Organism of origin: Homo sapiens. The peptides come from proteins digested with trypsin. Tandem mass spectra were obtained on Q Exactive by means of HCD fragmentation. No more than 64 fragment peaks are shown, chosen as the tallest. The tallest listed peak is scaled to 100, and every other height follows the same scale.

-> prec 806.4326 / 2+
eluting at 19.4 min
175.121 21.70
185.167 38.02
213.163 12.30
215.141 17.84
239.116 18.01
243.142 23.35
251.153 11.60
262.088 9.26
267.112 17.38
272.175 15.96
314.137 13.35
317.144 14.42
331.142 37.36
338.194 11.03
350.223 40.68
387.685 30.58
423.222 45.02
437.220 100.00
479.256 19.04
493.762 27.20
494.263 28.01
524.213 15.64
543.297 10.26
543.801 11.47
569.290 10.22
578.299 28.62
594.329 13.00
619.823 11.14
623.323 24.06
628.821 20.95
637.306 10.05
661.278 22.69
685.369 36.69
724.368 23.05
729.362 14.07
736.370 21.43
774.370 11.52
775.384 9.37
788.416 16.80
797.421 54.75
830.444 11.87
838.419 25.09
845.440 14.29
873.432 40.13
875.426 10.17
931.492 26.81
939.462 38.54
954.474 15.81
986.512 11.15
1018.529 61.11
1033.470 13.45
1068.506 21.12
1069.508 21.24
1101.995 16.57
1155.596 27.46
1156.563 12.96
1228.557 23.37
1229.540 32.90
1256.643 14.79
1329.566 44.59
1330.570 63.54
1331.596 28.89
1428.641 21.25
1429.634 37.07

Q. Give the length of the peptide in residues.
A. A total of 14 residues.

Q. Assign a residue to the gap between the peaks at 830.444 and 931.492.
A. The spacing of 101.048 matches threonine (T), whose residue mass is 101.048.

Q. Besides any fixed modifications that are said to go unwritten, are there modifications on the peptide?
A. None.

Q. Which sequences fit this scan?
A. ELLTHSTTEVTQPR (confident)

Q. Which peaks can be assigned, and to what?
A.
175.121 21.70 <y1>
185.167 38.02 <n/a>
213.163 12.30 <n/a>
215.141 17.84 <a2>
239.116 18.01 <n/a>
243.142 23.35 <n/a>
251.153 11.60 <n/a>
262.088 9.26 <n/a>
267.112 17.38 <n/a>
272.175 15.96 <y2>
314.137 13.35 <n/a>
317.144 14.42 <n/a>
331.142 37.36 <n/a>
338.194 11.03 <n/a>
350.223 40.68 <n/a>
387.685 30.58 <n/a>
423.222 45.02 <n/a>
437.220 100.00 <n/a>
479.256 19.04 <n/a>
493.762 27.20 <n/a>
494.263 28.01 <n/a>
524.213 15.64 <n/a>
543.297 10.26 <n/a>
543.801 11.47 <n/a>
569.290 10.22 <y10-H2O++>
578.299 28.62 <y10++>
594.329 13.00 <b5>
619.823 11.14 <y11-H2O++>
623.323 24.06 <n/a>
628.821 20.95 <y11++>
637.306 10.05 <n/a>
661.278 22.69 <n/a>
685.369 36.69 <y12++>
724.368 23.05 <n/a>
729.362 14.07 <n/a>
736.370 21.43 <n/a>
774.370 11.52 <n/a>
775.384 9.37 <n/a>
788.416 16.80 <n/a>
797.421 54.75 <parent-H2O++>
830.444 11.87 <y7>
838.419 25.09 <n/a>
845.440 14.29 <n/a>
873.432 40.13 <n/a>
875.426 10.17 <n/a>
931.492 26.81 <y8>
939.462 38.54 <n/a>
954.474 15.81 <n/a>
986.512 11.15 <n/a>
1018.529 61.11 <y9>
1033.470 13.45 <n/a>
1068.506 21.12 <n/a>
1069.508 21.24 <n/a>
1101.995 16.57 <n/a>
1155.596 27.46 <y10>
1156.563 12.96 <n/a>
1228.557 23.37 <n/a>
1229.540 32.90 <n/a>
1256.643 14.79 <y11>
1329.566 44.59 <n/a>
1330.570 63.54 <n/a>
1331.596 28.89 <n/a>
1428.641 21.25 <n/a>
1429.634 37.07 <n/a>

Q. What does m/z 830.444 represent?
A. The signal at m/z 830.444 corresponds to y7, namely the last 7 residues (TEVTQPR), charge 1+.

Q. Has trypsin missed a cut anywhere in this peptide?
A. None present.

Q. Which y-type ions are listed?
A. y1, y2, y7, y8, y9, y10, y11 and y12.